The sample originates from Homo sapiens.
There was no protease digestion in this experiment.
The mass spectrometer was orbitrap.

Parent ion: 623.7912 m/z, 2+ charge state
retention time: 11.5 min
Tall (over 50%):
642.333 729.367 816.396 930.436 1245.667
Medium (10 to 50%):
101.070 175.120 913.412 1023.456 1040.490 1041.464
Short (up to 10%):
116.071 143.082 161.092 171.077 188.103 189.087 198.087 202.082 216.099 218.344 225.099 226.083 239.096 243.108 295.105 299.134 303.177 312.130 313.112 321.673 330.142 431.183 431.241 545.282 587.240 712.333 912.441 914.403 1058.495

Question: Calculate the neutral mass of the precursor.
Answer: 1245.568 Da, calculated as (m/z − 1.00728) × 2.

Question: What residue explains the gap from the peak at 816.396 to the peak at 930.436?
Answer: Subtraction gives 114.040, which matches the residue mass of asparagine (N) (114.043).

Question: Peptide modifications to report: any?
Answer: No modification to report.

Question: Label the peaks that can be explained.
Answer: 101.070 imm(Q) | 161.092 a2 | 171.077 b2-H2O | 175.120 y1 | 188.103 SQ-CO internal | 189.087 b2 | 198.087 SQ-H2O internal | 202.082 NS internal | 216.099 SQ internal | 243.108 QN internal | 299.134 b3-H2O | 303.177 y2 | 312.130 SQN-H2O internal | 321.673 y5^2+ | 330.142 SQN internal | 431.183 b4 | 431.241 y3 | 545.282 y4 | 587.240 b6-H2O | 642.333 y5 | 712.333 y6-NH3 | 729.367 y6 | 816.396 y7 | 912.441 y8-H2O | 913.412 y8-NH3 | 930.436 y8 | 1040.490 y9-H2O | 1041.464 y9-NH3 | 1058.495 y9

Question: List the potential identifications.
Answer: TSQNSSPNQQR
ID confidence: 99%

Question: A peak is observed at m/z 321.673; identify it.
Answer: The m/z 321.673 peak is y5^2+, meaning the last 5 residues (PNQQR), charge 2+.

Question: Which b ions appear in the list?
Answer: b2 and b4.

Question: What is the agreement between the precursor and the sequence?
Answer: With a calculated m/z of 623.7922, the error comes to -1.6 ppm.